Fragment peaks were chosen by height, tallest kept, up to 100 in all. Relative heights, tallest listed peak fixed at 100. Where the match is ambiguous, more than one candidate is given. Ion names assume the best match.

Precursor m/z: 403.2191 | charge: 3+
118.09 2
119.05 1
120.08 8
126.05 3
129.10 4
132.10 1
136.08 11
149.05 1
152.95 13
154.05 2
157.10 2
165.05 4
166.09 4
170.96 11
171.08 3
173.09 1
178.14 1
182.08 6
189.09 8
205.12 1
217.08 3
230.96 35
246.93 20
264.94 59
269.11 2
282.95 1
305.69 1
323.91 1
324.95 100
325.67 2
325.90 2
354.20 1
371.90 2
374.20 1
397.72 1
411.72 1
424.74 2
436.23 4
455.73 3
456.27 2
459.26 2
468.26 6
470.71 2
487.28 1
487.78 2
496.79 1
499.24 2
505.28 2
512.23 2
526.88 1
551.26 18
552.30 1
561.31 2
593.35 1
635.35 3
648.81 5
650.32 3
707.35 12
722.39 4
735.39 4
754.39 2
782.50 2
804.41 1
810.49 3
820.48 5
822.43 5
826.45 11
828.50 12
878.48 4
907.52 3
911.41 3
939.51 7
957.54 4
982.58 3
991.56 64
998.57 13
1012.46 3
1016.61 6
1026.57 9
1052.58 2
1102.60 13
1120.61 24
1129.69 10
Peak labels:
* 991.56 = y8+
* 1120.61 = y9+
* 1102.60 = y9-H2O+
* 998.57 = a9+
* 826.45 = b7+
* 136.08 = immonium Y
* 1026.57 = b9+
* 189.09 = a2+
* 468.26 = b4-H2O+
* 182.08 = y1+
* 722.39 = y6+
* 878.48 = y7+
* 635.35 = y5+
* 217.08 = b2+
* 269.11 = y2+
* 487.28 = y8-H2O++
ID: SELRSPRISY
Match confidence: near certain
Other possibilities: none
Monoisotopic mass: 1206.6357 Da
Precursor mass error: -0.2 ppm
Bond coverage: 8 of 9
Protein: Neuronal regeneration-related protein (NREP, Q16612)
Protein's organism: Homo sapiens
Order taken from the database: P6-R7

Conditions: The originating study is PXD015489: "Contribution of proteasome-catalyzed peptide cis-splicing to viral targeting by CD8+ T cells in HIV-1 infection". The analysed material came from Homo sapiens. Which protease was used? None; the peptides were measured undigested. MS/MS acquired on Orbitrap Fusion Lumos.